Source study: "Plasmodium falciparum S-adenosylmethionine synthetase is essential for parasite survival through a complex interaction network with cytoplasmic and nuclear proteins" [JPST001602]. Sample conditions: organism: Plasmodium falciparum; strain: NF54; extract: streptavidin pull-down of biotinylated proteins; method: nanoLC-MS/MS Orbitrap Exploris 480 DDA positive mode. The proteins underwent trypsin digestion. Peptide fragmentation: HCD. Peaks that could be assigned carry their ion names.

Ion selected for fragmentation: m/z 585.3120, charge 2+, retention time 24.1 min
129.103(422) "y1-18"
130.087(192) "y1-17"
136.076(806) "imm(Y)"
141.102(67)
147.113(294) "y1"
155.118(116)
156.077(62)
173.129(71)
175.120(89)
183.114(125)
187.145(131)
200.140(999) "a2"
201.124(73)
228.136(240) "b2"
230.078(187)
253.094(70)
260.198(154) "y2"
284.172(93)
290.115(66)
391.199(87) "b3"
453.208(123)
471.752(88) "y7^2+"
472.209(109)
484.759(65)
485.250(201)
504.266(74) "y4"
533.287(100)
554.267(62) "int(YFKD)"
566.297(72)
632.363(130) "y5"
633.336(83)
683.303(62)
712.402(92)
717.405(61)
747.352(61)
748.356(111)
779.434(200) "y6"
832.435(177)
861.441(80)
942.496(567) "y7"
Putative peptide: NIYFKDELK (probable, 90%)
Elemental formula: C55H84N12O16 | Calculated monoisotopic mass: 1168.6128 Da | Precursor error: -2.9 ppm | Backbone bonds with an ion: 6 of 8 | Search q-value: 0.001 | Precursor neutral mass: 1168.609 Da